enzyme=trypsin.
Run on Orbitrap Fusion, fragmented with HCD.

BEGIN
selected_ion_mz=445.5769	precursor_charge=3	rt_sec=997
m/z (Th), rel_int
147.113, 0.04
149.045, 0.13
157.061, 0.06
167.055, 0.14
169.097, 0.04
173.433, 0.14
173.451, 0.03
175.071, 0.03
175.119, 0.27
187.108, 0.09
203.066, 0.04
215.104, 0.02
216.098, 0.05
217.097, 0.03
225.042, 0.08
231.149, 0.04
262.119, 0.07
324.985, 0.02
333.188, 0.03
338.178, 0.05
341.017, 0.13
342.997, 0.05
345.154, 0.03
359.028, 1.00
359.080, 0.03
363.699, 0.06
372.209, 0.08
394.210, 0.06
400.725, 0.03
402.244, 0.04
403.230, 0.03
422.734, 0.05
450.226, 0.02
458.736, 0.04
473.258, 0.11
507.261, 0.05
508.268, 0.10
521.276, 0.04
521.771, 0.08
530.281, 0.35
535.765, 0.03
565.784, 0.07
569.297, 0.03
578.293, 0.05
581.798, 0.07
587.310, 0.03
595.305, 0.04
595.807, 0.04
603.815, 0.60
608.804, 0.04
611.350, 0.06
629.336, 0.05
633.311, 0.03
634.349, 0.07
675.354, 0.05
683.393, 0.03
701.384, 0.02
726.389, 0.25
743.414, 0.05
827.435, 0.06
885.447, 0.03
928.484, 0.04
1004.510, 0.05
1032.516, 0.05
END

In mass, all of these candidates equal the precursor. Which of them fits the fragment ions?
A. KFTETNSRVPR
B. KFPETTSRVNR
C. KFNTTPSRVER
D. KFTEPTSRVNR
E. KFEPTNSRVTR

KFNTTPSRVER (C). For the b and y ions, the match counts are 3 for A, 3 for B, 8 for C, 3 for D and 3 for E.

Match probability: 0.99
Fragment annotation:
mz,ion
175.119,y1
363.699,y6-NH3++
372.209,y6++
403.230,y3
422.734,y7++
473.258,y8++
521.276,y9-H2O++
521.771,y9-NH3++
530.281,y9++
595.305,y10-NH3++
595.807,y10-NH3++ isotope
603.815,y10++
629.336,y5-NH3
726.389,y6-NH3
743.414,y6
827.435,y7-NH3
928.484,y8-NH3